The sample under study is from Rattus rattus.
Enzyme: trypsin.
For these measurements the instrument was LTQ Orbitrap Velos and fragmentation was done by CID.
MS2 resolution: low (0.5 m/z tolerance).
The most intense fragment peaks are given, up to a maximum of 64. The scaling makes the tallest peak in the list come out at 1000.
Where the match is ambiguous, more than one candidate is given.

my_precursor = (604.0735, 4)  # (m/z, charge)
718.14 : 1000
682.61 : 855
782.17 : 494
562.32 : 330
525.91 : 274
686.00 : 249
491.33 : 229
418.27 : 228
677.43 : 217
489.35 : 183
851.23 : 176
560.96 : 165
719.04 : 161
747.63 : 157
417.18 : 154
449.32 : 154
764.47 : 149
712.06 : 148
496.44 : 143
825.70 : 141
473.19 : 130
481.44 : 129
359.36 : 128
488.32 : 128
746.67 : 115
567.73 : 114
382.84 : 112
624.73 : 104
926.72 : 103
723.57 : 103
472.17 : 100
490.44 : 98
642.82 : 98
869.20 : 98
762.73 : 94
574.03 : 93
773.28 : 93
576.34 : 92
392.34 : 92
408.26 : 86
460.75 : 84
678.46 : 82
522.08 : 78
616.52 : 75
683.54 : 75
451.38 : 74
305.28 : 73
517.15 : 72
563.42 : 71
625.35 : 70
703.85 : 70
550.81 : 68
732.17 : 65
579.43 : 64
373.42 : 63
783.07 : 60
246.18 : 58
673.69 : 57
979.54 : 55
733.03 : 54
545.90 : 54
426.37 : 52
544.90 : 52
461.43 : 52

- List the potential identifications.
  [+304.2054]-SGIDSSQADQEAK[+304.2054]ELAR [secure, 99%]

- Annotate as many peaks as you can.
  246.18 y2, 359.36 y3, 392.34 b1, 449.32 b2, 488.32 y4, 496.44 y6(2+), 525.91 b8(2+), 560.96 y7(2+), 562.32 b3, 563.42 b3 iso1, 677.43 b4, 678.46 b4 iso1, 682.61 y9(2+), 712.06 b11(2+), 718.14 y10(2+), 747.63 b12(2+), 764.47 b5, 782.17 y11(2+), 825.70 y12(2+), 869.20 y13(2+), 926.72 y14(2+), 979.54 b7

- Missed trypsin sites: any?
  Cleavage did not occur after K13; the total is 1.

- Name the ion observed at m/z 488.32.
  Ion y4 is the peak at m/z 488.32: the last 4 residues (ELAR), charge 1+.

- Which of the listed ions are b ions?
  b1, b2, b3, b4, b5, b7, b8, b11 and b12.